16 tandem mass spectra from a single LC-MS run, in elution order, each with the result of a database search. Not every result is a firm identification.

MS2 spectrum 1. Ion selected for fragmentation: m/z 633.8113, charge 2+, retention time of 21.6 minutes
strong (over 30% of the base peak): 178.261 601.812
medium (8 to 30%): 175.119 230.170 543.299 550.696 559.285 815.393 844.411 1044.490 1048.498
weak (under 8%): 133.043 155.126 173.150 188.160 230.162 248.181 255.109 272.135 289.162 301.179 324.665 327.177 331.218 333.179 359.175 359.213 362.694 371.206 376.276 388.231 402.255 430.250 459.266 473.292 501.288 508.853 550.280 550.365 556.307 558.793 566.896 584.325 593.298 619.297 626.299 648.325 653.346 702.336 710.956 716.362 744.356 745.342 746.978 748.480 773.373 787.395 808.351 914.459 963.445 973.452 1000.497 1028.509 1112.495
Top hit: (+229.16)-EAAM(+15.99)C(+57.02)AVNR
Est. probability: 90%
Alternative assignments: none in contention
Calculated mass: 1265.6059 Da
Mass error: +1.7 ppm
Cleavages seen: 8 of 8
Peaks accounted for:
133.043: imm. C(cam)
175.119: y1
230.170: tag ion
272.135: y2-NH3
289.162: y2
331.218: a1
359.213: b1
371.206: y3-NH3
388.231: y3
402.255: a2
430.250: b2
459.266: y4
473.292: a3
501.288: b3
584.325: b4-CH4SO
601.812: parent-CH4SO 2+
619.297: y5
648.325: b4
702.336: y6-CH4SO
744.356: b5-CH4SO
773.373: y7-CH4SO
808.351: b5
815.393: b6-CH4SO
844.411: y8-CH4SO
914.459: b7-CH4SO
1028.509: b8-CH4SO

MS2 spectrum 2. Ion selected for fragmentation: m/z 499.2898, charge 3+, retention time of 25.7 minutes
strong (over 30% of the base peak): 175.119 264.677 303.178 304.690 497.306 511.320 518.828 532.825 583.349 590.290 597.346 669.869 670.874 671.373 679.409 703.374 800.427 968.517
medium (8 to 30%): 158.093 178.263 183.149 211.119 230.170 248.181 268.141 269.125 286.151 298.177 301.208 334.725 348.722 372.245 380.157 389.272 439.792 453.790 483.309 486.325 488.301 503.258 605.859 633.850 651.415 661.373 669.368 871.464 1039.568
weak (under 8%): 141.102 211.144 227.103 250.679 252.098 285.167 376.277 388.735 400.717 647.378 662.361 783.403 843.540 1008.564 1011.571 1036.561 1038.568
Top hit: (+229.16)-AARPAPLSAEQR
Est. probability: 99%
Alternative assignments: none in contention
Calculated mass: 1494.8470 Da
Mass error: +0.4 ppm
Cleavages seen: 11 of 11
Peaks accounted for:
158.093: y1-NH3
175.119: y1
183.149: int(PL-CO)
211.144: int(PL)
230.170: tag ion
264.677: b3 2+
285.167: y2-H2O
286.151: y2-NH3
298.177: int(PLS)
301.208: b1
303.178: y2
304.690: b4-NH3 2+
348.722: b5 2+
372.245: b2
388.735: b6-NH3 2+
400.717: y7 2+
453.790: b7 2+
488.301: b8-H2O 2+
497.306: b8 2+
503.258: y4
511.320: b3-NH3
532.825: b9 2+
590.290: y5
597.346: b10 2+
661.373: b11 2+
679.409: b5-NH3
703.374: y6
783.403: y7-NH3
800.427: y7
871.464: y8
968.517: y9

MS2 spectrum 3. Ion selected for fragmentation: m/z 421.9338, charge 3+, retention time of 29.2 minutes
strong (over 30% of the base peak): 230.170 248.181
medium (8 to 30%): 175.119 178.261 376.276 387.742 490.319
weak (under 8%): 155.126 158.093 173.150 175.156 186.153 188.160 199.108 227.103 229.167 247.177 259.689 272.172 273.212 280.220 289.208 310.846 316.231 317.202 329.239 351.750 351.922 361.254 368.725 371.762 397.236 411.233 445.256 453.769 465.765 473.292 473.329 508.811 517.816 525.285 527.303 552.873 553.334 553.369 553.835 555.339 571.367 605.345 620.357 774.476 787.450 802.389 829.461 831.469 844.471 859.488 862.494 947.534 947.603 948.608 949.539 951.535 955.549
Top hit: (+229.16)-LFQGVNK(+229.16)
Est. probability: 40%
Alternative assignments: another sequence or form (prob. 60%)
Peaks accounted for:
230.170: tag ion
376.276: y1
387.742: y5 2+
473.292: y2-NH3
490.319: b2
774.476: b5

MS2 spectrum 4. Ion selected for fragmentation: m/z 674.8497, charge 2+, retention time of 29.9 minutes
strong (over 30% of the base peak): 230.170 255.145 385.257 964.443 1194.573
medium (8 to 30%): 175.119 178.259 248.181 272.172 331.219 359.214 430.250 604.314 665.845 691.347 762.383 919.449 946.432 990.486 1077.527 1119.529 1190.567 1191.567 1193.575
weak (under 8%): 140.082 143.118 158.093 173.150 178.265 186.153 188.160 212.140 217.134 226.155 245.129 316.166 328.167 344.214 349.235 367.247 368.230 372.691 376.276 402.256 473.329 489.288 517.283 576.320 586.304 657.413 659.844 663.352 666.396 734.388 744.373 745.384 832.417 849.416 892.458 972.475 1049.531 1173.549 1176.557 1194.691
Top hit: (+229.16)-EASSSASDLPR
Est. probability: 99%
Alternative assignments: none in contention
Calculated mass: 1347.6833 Da
Mass error: +1.1 ppm
Cleavages seen: 10 of 10
Peaks accounted for:
158.093: y1-NH3
175.119: y1
230.170: tag ion
255.145: y2-NH3
272.172: y2
331.219: a1
359.214: b1
367.247: y3-H2O
368.230: y3-NH3
385.257: y3
402.256: a2
430.250: b2
489.288: a3
517.283: b3
576.320: a4
586.304: b4-H2O
604.314: b4
663.352: a5
665.845: parent-H2O 2+
691.347: b5
734.388: a6
744.373: b6-H2O
745.384: y7
762.383: b6
832.417: y8
849.416: b7
919.449: y9
946.432: b8-H2O
964.443: b8
972.475: y10-H2O
990.486: y10
1049.531: a9
1077.527: b9

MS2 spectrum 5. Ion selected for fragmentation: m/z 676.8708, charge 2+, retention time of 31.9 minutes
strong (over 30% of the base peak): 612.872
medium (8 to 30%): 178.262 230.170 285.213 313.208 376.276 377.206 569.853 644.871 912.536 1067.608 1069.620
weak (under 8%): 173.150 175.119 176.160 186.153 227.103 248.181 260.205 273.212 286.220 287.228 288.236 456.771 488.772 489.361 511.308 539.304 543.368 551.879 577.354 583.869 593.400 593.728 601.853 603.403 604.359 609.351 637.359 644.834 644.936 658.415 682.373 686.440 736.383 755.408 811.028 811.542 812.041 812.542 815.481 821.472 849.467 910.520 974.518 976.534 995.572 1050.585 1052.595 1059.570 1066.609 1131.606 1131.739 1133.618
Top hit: (+229.16)-M(+15.99)PEM(+15.99)NIK(+229.16)
Est. probability: 90%
Alternative assignments: none in contention
Calculated mass: 1351.7245 Da
Mass error: +1.9 ppm
Cleavages seen: 4 of 6
Peaks accounted for:
230.170: tag ion
376.276: y1
377.206: b1
456.771: y6-CH4SO 2+
488.772: y6 2+
489.361: y2
539.304: b3-CH4SO
603.403: y3
644.871: parent-CH4SO 2+
686.440: y4-CH4SO
815.481: y5-CH4SO
912.536: y6-CH4SO
976.534: y6

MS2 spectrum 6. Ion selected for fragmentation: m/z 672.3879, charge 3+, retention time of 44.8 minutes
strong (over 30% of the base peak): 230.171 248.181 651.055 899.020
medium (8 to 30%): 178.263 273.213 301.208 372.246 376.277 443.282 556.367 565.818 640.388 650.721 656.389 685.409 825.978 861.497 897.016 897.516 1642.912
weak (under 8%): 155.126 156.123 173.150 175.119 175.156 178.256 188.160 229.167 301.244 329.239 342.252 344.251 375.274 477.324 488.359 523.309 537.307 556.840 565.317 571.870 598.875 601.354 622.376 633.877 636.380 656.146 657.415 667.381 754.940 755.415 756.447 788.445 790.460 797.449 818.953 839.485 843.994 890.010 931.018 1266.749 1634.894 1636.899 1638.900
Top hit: (+229.16)-AAALEAM(+15.99)K(+229.16)DYTK(+229.16)
Est. probability: 99%
Alternative assignments: none in contention
Calculated mass: 2014.1377 Da
Mass error: +2.0 ppm
Cleavages seen: 11 of 11
Peaks accounted for:
230.171: tag ion
273.213: a1
301.208: b1
344.251: a2
372.246: b2
376.277: y1
443.282: b3
477.324: y2
556.367: b4
556.840: y5 2+
622.376: y3-H2O
640.388: y3
651.055: parent-CH4SO 3+
657.415: a5
685.409: b5
755.415: y4
756.447: b6
839.485: b7-CH4SO
1266.749: y7-CH4SO

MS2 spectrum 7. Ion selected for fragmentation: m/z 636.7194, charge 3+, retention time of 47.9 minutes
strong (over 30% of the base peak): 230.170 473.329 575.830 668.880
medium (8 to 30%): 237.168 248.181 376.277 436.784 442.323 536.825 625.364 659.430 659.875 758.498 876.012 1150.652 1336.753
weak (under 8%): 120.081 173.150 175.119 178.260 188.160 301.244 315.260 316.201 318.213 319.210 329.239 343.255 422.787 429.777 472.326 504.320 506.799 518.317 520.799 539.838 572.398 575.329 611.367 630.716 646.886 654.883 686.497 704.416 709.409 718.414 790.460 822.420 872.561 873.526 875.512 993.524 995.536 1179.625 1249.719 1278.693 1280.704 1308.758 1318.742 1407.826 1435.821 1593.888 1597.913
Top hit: (+229.16)-VK(+229.16)GEYDVSVPK(+229.16)
Est. probability: 99%
Alternative assignments: none in contention
Calculated mass: 1907.1336 Da
Mass error: +1.4 ppm
Cleavages seen: 9 of 10
Peaks accounted for:
230.170: tag ion
237.168: y2 2+
301.244: a1
329.239: b1
376.277: y1
436.784: b4 2+
473.329: y2
518.317: b5 2+
572.398: y3
575.830: b6 2+
625.364: b7 2+
630.716: parent-H2O 3+
659.430: y4
659.875: b8-H2O 2+
668.880: b8 2+
686.497: b2
709.409: b9-H2O 2+
718.414: b9 2+
758.498: y5
790.460: y10 2+
872.561: b4
873.526: y6
1150.652: b6
1249.719: b7
1308.758: a8
1318.742: b8-H2O
1336.753: b8
1407.826: a9
1435.821: b9

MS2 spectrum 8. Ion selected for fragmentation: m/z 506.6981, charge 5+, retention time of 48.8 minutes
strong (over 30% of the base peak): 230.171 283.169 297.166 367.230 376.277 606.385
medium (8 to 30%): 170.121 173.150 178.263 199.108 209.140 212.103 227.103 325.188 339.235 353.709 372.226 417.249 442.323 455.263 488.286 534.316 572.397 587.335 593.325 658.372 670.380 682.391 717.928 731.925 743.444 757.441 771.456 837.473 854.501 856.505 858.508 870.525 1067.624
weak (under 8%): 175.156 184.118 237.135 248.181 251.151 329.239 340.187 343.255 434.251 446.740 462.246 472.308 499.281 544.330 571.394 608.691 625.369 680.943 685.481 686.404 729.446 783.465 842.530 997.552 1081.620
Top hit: (+229.16)-HPELADK(+229.16)NVPNLHVMK(+229.16)
Est. probability: 99%
Alternative assignments: none in contention
Calculated mass: 2528.4506 Da
Mass error: +1.4 ppm
Cleavages seen: 11 of 15
Peaks accounted for:
184.118: b1 2+
199.108: int(PE-CO)
209.140: int(HV-CO)
212.103: int(PN)
227.103: int(PE)
230.171: tag ion
237.135: int(HV)
251.151: int(LH)
297.166: b3 2+
325.188: int(PNL)
339.235: a1
340.187: int(PEL)
353.709: b4 2+
367.230: b1
372.226: y4 2+
376.277: y1
417.249: b7 3+
446.740: b6 2+
455.263: b8 3+
462.246: int(PNLH)
472.308: int(K(+229.16)N)
488.286: b9 3+
534.316: y7 2+
544.330: int(ADK(+229.16))
587.335: int(DK(+229.16)N)
593.325: b3
606.385: y3
608.691: y12 3+
625.369: b7 2+
658.372: int(ADK(+229.16)N)
682.391: b8 2+
686.404: int(DK(+229.16)NV)
731.925: b9 2+
743.444: y4
837.473: b11 2+
1067.624: y7

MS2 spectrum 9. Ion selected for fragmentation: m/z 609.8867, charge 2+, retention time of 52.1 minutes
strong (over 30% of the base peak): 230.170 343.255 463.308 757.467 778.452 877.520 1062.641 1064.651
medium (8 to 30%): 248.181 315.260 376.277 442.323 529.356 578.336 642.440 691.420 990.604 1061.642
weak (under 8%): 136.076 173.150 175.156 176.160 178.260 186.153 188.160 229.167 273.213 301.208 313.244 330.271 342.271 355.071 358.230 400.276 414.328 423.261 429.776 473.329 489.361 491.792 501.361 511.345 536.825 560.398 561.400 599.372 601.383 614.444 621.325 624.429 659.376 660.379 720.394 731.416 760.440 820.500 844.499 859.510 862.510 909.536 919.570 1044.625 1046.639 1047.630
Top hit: (+229.16)-AVMQALK(+229.16)
Est. probability: 90%
Alternative assignments: none in contention
Calculated mass: 1217.7572 Da
Mass error: +1.4 ppm
Cleavages seen: 5 of 6
Peaks accounted for:
230.170: tag ion
273.213: a1
301.208: b1
376.277: y1
400.276: b2
489.361: y2
560.398: y3
659.376: b4
Looks chimeric with: (+229.16)-LVSIDSK(+229.16), charge 2, m/z 610.39; its peaks: b2 442.323, y2 463.308, b3 529.356, y3 578.336, b4 642.440, y4 691.420, b5 757.467, y5 778.452, b6 844.499, y6 877.520

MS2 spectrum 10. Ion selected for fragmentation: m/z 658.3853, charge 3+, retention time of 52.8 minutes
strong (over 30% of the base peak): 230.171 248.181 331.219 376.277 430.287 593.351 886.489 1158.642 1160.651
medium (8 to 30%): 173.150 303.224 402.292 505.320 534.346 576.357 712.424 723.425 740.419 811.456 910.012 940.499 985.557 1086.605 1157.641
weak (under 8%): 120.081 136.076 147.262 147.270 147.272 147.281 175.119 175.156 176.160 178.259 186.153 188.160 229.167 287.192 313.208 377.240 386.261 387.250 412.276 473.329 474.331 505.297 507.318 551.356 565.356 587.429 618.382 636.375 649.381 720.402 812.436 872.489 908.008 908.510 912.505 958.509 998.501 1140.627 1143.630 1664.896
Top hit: (+229.16)-FQLK(+229.16)GEYDASK(+229.16)
Est. probability: 90%
Alternative assignments: none in contention
Calculated mass: 1972.1238 Da
Mass error: +5.2 ppm
Cleavages seen: 7 of 10
Peaks accounted for:
120.081: imm. F
136.076: imm. Y
230.171: tag ion
376.277: y1
377.240: b1
505.297: b2
534.346: y3
618.382: b3
720.402: b8 2+
812.436: y5
998.501: y7
Looks chimeric with: (+229.16)-TVYFAEK(+229.16), charge 2, m/z 658.39; its peaks: b2 430.287, y2 505.320, y3 576.357, b3 593.351, y4 723.425, b4 740.419, b5 811.456, y5 886.489, b6 940.499, y6 985.557

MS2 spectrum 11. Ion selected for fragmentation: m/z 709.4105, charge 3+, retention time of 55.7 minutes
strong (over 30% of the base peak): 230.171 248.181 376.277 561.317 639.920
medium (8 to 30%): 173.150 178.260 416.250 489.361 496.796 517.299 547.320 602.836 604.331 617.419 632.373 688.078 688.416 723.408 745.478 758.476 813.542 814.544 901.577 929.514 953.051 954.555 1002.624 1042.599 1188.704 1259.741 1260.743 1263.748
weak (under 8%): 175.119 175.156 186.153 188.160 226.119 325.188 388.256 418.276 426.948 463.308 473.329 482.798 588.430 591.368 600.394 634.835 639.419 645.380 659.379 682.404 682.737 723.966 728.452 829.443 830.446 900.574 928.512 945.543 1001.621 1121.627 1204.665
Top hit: (+229.16)-EK(+229.16)FEEM(+15.99)IQQIK(+229.16)
Est. probability: 99%
Alternative assignments: none in contention
Calculated mass: 2125.2062 Da
Mass error: +1.6 ppm
Cleavages seen: 7 of 10
Peaks accounted for:
230.171: tag ion
376.277: y1
489.361: y2
496.796: b4 2+
561.317: b5 2+
600.394: y3-NH3
617.419: y3
634.835: b6 2+
688.078: parent-CH4SO 3+
688.416: parent-CH4SO 3+ 13C
728.452: y4-NH3
745.478: y4
1121.627: b5
1204.665: b6-CH4SO
Looks chimeric with: (+229.16)-WTSPQVIK(+229.16), charge 2, m/z 708.94; its peaks: b2 517.299, y3 588.430, b3 604.331, y5 813.542, b5 829.443, y6 900.574, b6 928.512, y7 1001.621

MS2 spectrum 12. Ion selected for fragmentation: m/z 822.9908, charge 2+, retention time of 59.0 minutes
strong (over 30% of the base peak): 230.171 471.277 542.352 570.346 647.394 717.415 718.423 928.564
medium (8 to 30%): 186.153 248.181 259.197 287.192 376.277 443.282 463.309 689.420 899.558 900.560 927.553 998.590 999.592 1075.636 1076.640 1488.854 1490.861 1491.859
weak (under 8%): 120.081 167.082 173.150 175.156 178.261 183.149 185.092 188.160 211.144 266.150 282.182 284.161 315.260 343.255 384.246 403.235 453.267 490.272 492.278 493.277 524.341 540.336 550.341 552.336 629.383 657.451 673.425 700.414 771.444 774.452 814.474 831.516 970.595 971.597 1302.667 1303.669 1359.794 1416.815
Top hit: (+229.16)-IMQETGVPALK(+229.16)
Est. probability: 45%
Alternative assignments: another sequence or form (prob. 55%)
Peaks accounted for:
230.171: tag ion
315.260: a1
343.255: b1
376.277: y1
657.451: y4
814.474: parent-NH3 2+

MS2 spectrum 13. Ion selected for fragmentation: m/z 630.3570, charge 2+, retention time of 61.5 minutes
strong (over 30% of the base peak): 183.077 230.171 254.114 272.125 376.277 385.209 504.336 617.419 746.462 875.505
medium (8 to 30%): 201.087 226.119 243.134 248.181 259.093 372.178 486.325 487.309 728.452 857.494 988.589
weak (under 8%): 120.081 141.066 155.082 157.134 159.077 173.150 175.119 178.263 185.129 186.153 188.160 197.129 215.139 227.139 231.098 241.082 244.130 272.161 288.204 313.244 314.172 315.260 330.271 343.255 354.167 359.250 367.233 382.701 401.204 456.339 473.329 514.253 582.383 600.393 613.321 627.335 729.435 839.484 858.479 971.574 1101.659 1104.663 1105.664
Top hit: (+42.01)-ASALEELQK(+229.16)
Est. probability: 99%
Alternative assignments: none in contention
Calculated mass: 1258.6972 Da
Mass error: +1.8 ppm
Cleavages seen: 7 of 8
Peaks accounted for:
141.066: int(SA-H2O)
157.134: int(AL-CO)
159.077: int(SA)
183.077: b2-H2O
185.129: int(AL)
201.087: b2
215.139: int(LE-CO)
230.171: tag ion
231.098: int(EE-CO)
241.082: int(EE-H2O)
243.134: int(LE)
244.130: a3
254.114: b3-H2O
259.093: int(EE)
272.125: b3
272.161: int(SAL)
314.172: int(ALE)
354.167: int(LEE-H2O)
359.250: y1-NH3
372.178: int(LEE)
376.277: y1
385.209: b4
401.204: int(SALE)
486.325: y2-H2O
487.309: y2-NH3
504.336: y2
514.253: b5
600.393: y3-NH3
617.419: y3
728.452: y4-H2O
729.435: y4-NH3
746.462: y4
857.494: y5-H2O
858.479: y5-NH3
875.505: y5
988.589: y6

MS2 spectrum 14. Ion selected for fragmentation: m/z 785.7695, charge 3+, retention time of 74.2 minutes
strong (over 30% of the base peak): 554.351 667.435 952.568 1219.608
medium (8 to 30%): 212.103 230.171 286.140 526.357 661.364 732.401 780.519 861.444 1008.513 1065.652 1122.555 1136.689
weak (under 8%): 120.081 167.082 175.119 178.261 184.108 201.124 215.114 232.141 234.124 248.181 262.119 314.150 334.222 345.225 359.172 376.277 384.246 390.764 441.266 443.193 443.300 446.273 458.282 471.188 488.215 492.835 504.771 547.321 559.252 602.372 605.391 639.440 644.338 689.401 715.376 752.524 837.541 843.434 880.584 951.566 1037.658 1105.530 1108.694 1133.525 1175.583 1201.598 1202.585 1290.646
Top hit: (+229.16)-PGGLLLGDLAPNFEANTTIGR
Est. probability: 99%
Alternative assignments: none in contention
Calculated mass: 2354.2797 Da
Mass error: +3.0 ppm
Cleavages seen: 19 of 20
Peaks accounted for:
120.081: imm. F
175.119: y1
184.108: int(PN-CO)
212.103: int(PN)
215.114: y2-NH3
230.171: tag ion
232.141: y2
234.124: int(NF-CO)
262.119: int(NF)
286.140: int(LGD)
345.225: y3
359.172: int(PNF)
384.246: b2
441.266: b3
446.273: y4
488.215: int(PNFE)
526.357: a4
547.321: y5
554.351: b4
559.252: int(PNFEA)
639.440: a5
644.338: y6-NH3
661.364: y6
667.435: b5
715.376: y7-NH3
732.401: y7
752.524: a6
780.519: b6
837.541: b7
843.434: y8-H2O
861.444: y8
952.568: b8
1008.513: y9
1037.658: a9
1065.652: b9
1105.530: y10-NH3
1108.694: a10
1122.555: y10
1136.689: b10
1201.598: y11-H2O
1202.585: y11-NH3
1219.608: y11
1290.646: y12

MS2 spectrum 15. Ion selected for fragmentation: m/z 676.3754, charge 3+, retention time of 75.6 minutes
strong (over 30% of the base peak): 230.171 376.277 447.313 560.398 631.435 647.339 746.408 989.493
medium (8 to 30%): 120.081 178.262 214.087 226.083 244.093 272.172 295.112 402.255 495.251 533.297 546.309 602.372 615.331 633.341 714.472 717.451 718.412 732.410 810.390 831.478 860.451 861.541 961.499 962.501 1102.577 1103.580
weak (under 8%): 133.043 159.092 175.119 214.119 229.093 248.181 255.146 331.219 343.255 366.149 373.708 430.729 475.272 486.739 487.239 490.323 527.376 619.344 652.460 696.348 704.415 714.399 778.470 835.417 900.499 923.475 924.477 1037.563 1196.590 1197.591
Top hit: (+229.16)-TAMNVNEIFM(+15.99)AIAK(+229.16)
Est. probability: 99%
Alternative assignments: none in contention
Calculated mass: 2026.0997 Da
Mass error: +2.3 ppm
Cleavages seen: 13 of 13
Peaks accounted for:
120.081: imm. F
214.119: int(NV)
226.083: int(NE-H2O)
230.171: tag ion
244.093: int(NE)
295.112: int(FM(+15.99))
331.219: b1
366.149: int(FM(+15.99)A)
376.277: y1
402.255: b2
447.313: y2
533.297: b3
560.398: y3
619.344: a4
631.435: y4
647.339: b4
714.472: y5-CH4SO
718.412: a5
746.408: b5
778.470: y5
860.451: b6
861.541: y6-CH4SO
961.499: a7
962.501: a7 13C
989.493: b7
1102.577: b8
1103.580: b8 13C

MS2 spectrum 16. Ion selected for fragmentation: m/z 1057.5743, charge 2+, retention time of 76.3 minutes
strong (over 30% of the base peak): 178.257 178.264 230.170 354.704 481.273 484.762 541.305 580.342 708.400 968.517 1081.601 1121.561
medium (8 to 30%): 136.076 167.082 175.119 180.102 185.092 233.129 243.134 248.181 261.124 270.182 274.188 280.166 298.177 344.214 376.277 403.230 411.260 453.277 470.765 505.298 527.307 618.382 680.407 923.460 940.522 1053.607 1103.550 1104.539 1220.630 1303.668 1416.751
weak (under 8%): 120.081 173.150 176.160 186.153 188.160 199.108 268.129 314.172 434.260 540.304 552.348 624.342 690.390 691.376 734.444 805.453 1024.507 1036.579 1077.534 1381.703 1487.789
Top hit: (+229.16)-FGALLSDQGFDLMNK(+229.16)
Est. probability: 90%
Alternative assignments: none in contention
Calculated mass: 2113.1284 Da
Mass error: +2.7 ppm
Cleavages seen: 5 of 14
Peaks accounted for:
120.081: imm. F
230.170: tag ion
376.277: y1
434.260: b2
505.298: b3
618.382: b4
734.444: y4
Looks chimeric with: (+229.16)-NHVQPYIPSILEALM(+15.99)VPTSQGFTEVR, charge 3, m/z 1057.90; its peaks: y1 175.119, y2 274.188, y3 403.230, b2 481.273, b3 580.342, b4 708.400, b5 805.453, y8 923.460, b6 968.517, y9 1024.507, b7 1081.601, y10 1121.561, y11 1220.630

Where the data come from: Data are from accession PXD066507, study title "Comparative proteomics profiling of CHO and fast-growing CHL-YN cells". The biological source of the sample is Cricetulus griseus. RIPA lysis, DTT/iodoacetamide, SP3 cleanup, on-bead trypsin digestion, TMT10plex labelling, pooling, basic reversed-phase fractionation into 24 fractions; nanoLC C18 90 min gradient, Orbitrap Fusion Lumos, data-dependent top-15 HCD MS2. Sample conditions: tmt channels: CHO-K1-IgG cells, CHL-YN-IgG cells, lung tissue (triplicates); fraction: 24. The proteins underwent trypsin digestion. Acquisition details: instrument Orbitrap Fusion Lumos, fragmentation HCD.